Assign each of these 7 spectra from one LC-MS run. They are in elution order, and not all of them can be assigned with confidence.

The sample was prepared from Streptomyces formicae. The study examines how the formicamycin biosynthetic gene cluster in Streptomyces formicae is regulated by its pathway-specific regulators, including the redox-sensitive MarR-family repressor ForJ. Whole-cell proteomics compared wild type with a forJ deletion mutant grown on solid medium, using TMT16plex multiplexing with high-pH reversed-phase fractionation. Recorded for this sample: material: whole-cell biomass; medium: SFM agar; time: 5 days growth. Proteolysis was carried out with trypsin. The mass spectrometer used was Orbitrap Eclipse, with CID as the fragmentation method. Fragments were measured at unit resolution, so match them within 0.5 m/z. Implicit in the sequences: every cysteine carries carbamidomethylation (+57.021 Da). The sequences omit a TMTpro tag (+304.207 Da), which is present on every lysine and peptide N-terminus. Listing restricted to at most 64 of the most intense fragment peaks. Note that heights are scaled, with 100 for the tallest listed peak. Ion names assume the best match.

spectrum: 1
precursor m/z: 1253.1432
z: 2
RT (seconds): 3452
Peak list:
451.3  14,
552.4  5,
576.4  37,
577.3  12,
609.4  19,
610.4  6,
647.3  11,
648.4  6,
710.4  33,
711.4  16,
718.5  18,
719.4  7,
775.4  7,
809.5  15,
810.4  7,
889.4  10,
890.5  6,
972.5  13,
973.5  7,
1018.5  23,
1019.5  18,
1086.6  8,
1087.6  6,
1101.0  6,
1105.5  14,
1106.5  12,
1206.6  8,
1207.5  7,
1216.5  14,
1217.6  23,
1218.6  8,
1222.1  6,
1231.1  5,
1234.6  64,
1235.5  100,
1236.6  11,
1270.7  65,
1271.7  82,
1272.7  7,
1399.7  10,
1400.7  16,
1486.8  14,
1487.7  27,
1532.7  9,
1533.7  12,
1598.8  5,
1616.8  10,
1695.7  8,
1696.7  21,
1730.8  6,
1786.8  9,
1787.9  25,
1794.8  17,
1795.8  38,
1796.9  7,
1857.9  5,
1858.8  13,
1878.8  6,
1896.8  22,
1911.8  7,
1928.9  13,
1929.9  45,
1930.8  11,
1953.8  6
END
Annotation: 451.3 (y1), 552.4 (y2), 609.4 (y3), 710.4 (y4), 809.5 (y5), 972.5 (y6), 1086.6 (y7), 1270.7 (y9), 1399.7 (y10), 1486.8 (y11), 1786.8 (y14), 1857.9 (y15), 1928.9 (y16), 576.4 (b3), 647.3 (b4), 718.5 (b5), 775.4 (b6), 889.4 (b7), 1018.5 (b8), 1105.5 (b9), 1234.6 (b10), 1532.7 (b13), 1695.7 (b14), 1794.8 (b15), 1598.8 (y12-NH3), 1911.8 (y16-NH3), 1216.5 (b10-H2O), 1217.6 (b10-NH3), 1400.7 (b12-H2O), 1878.8 (b16-NH3), 1206.6 (a10), 577.3 (b3 M+1), 610.4 (y3 M+1), 648.4 (b4 M+1), 711.4 (y4 M+1), 719.4 (b5 M+1), 810.4 (y5 M+1), 890.5 (b7 M+1), 973.5 (y6 M+1), 1019.5 (b8 M+1), 1106.5 (b9 M+1), 1218.6 (b10-NH3 M+1)
First choice: GVDAAGNESEPSNYVTGTK as its M+1 isotope
Match probability: 0.95
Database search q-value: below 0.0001

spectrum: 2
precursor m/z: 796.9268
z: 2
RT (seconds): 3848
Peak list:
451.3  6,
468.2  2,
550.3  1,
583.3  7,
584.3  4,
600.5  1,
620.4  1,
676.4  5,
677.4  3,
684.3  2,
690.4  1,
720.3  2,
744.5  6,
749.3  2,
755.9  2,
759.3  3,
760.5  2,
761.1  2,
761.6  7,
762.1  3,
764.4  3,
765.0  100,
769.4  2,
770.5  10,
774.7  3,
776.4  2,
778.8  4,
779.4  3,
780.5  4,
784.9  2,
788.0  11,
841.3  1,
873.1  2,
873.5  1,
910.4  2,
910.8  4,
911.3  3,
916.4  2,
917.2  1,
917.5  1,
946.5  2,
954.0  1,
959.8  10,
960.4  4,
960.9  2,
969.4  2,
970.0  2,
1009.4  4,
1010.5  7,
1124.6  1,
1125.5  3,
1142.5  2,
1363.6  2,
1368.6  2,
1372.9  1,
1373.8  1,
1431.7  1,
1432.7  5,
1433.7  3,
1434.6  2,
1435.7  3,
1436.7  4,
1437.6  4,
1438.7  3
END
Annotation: 451.3 (y1), 676.4 (y4), 1009.4 (y6), 583.3 (b2), 769.4 (b3), 916.4 (b4), 917.2 (b4 M+1)
First choice: YDWM(ox)GPAK as its M+1 isotope
Match probability: 0.65

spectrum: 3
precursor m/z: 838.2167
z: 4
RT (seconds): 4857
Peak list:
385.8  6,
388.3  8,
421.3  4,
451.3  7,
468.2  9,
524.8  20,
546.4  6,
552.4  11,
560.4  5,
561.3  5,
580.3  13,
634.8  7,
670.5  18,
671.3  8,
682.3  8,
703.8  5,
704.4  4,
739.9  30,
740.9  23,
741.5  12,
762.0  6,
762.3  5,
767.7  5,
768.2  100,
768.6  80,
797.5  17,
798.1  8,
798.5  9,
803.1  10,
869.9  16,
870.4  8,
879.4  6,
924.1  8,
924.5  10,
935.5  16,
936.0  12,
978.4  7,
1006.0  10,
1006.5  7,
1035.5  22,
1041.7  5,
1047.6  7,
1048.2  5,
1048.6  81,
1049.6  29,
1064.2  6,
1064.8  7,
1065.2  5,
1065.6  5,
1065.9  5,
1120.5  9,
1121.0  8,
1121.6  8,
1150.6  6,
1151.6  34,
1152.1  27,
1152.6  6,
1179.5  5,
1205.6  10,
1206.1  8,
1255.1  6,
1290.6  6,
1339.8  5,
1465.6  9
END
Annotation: 451.3 (y1), 580.3 (y2), 1048.6 (y6), 524.8 (y6^2), 797.5 (y8^2), 1006.0 (y13^2), 1041.7 (y14^2), 1150.6 (y16^2), 1339.8 (b10), 670.5 (b10^2), 935.5 (b16^2), 1151.6 (b17^2), 869.9 (b15-H2O^2), 1049.6 (y6 M+1)
First choice: AFLQGQTAFAGSDSALKPEEIEK
Match probability: 0.90
Precursor error: -0.3 ppm
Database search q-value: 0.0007

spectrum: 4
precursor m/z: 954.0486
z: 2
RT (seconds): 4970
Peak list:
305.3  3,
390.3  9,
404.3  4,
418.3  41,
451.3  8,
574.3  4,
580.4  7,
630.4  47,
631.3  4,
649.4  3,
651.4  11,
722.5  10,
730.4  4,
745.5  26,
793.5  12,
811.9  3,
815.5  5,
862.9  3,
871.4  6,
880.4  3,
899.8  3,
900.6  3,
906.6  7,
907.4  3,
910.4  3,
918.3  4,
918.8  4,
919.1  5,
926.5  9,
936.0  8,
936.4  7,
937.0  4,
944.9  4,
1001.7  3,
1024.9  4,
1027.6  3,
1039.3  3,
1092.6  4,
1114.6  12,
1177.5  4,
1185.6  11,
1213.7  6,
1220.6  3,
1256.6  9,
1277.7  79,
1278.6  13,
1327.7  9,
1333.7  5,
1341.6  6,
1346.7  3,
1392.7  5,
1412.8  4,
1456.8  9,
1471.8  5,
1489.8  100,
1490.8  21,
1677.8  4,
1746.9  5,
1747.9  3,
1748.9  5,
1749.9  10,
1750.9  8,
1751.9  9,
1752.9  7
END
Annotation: 451.3 (y1), 580.4 (y2), 651.4 (y3), 722.5 (y4), 793.5 (y5), 906.6 (y6), 1092.6 (y7), 1220.6 (y8), 1277.7 (y9), 1392.7 (y10), 1489.8 (y11), 745.5 (y11^2), 418.3 (b1), 630.4 (b3), 815.5 (b5), 1114.6 (b7), 1185.6 (b8), 1256.6 (b9), 1327.7 (b10), 1456.8 (b11), 1471.8 (y11-H2O), 390.3 (a1), 631.3 (b3 M+1), 907.4 (y6 M+1), 1278.6 (y9 M+1), 1490.8 (y11 M+1)
First choice: LPN(deam)GQWLAAAEK
Match probability: 0.99
Precursor error: +0.9 ppm
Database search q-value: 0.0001

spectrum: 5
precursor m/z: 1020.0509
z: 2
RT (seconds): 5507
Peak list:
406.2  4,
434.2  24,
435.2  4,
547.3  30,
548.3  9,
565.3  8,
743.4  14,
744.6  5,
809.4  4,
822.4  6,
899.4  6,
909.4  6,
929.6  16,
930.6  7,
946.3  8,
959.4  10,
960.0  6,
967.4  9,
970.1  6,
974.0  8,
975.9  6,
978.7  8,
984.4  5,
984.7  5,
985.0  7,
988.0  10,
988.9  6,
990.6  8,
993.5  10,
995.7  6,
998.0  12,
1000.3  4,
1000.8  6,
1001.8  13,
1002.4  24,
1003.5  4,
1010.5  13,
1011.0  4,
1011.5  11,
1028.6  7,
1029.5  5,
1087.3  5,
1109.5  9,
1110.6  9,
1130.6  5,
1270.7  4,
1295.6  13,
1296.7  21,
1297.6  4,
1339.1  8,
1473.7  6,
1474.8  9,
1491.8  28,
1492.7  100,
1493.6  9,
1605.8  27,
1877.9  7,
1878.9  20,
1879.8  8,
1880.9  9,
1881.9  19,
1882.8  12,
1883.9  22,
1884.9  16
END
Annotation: 565.3 (y5), 822.4 (y8), 909.4 (y9), 1010.5 (y10), 1109.5 (y11), 1295.6 (y12), 1491.8 (y14), 434.2 (b1), 547.3 (b2), 743.4 (b4), 929.6 (b5), 1028.6 (b6), 993.5 (y10-NH3), 1474.8 (y14-NH3), 1270.7 (b9-NH3), 435.2 (b1 M+1), 744.6 (b4 M+1), 930.6 (b5 M+1), 1029.5 (b6 M+1)
First choice: ELPVWVTSAGEAATFR as its M+1 isotope
Match probability: 0.99
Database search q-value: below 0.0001

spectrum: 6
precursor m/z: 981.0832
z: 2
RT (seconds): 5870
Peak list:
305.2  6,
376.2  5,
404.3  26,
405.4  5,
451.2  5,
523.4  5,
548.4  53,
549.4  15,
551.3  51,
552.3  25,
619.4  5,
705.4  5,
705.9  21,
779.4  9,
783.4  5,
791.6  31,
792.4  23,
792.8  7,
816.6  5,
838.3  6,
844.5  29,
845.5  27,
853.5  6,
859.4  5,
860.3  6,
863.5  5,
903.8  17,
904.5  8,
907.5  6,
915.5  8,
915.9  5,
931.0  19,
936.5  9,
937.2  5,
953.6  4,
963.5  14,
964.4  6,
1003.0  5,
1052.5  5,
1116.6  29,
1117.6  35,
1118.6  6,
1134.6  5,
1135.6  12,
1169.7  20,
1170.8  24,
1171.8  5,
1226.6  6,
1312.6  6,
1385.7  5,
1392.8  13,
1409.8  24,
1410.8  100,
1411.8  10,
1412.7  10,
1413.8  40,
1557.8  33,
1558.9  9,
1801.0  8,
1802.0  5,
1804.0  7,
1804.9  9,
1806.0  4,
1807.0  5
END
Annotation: 451.2 (y1), 548.4 (y2), 791.6 (y4), 1116.6 (y7), 1409.8 (y10), 705.9 (y10^2), 779.4 (y11^2), 404.3 (b1), 551.3 (b2), 844.5 (b5), 1169.7 (b8), 1226.6 (b9), 1392.8 (y10-NH3), 376.2 (a1), 523.4 (a2), 816.6 (a5), 405.4 (b1 M+1), 549.4 (y2 M+1), 552.3 (b2 M+1)
First choice: VFPPVPLDGWPK as its M+1 isotope
Match probability: 0.99
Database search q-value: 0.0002

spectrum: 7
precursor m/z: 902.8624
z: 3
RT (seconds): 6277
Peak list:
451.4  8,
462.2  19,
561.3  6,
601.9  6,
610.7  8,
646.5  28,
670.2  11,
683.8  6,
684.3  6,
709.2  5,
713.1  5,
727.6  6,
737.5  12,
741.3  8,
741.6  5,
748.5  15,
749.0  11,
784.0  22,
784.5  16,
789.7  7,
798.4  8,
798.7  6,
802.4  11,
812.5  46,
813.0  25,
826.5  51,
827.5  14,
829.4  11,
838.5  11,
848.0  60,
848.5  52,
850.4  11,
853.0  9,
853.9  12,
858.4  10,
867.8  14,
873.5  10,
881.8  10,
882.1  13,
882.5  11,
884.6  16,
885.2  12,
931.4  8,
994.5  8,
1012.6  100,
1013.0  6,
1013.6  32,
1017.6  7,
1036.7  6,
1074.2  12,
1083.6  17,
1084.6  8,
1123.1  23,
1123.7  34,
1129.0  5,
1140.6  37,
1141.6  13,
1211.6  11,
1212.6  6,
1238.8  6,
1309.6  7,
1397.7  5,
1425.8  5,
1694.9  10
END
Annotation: 462.2 (y4), 561.3 (y5), 802.4 (y8), 1012.6 (y10), 1083.6 (y11), 1140.6 (y12), 1211.6 (y13), 1397.7 (y15), 727.6 (b4), 826.5 (b5), 1036.7 (b7), 1238.8 (b9), 748.5 (b12^2), 784.0 (b13^2), 812.5 (b14^2), 1694.9 (b15), 848.0 (b15^2), 1017.6 (b19^2), 1123.1 (b21^2), 994.5 (y10-H2O), 827.5 (b5 M+1), 1084.6 (y11 M+1), 1141.6 (y12 M+1), 1212.6 (y13 M+1)
First choice: PLVLVPLTTAGEAGAPLGALVGTER
Match probability: 0.99
Precursor error: +0.1 ppm
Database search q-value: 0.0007